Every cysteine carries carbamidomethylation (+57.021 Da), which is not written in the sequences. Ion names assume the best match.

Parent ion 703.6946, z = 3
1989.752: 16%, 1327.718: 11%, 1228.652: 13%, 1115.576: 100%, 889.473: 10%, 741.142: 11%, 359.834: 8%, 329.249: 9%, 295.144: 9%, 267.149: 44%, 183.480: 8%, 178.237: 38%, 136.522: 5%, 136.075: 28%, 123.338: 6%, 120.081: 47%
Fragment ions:
| m/z | ion |
|---|---|
| 889.473 | y7 |
| 1115.576 | y9 |
| 1228.652 | y10 |
| 1327.718 | y11 |
| 295.144 | b2 |
| 267.149 | a2 |
| 120.081 | F immonium |
Leading candidate: FFEGGMLVLPETQDELRK
Match confidence: probable, 90%
Modifications: none | Chemical formula: C95H149N23O29S | Monoisotopic mass: 2108.0612 Da | Error: +0.4 ppm | Matched intensity: 64% | Bond coverage: 5 of 17 | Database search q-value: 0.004 | Organism: Trichoplusia ni | Order not shown by the fragments: E3-L7, P10-E11, T12-K18

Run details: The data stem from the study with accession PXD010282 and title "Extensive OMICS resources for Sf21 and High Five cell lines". The study covers Spodoptera frugiperda and Trichoplusia ni. enzyme=trypsin. Fragment m/z values are singly charged equivalents where a charge could be assigned, and as recorded otherwise.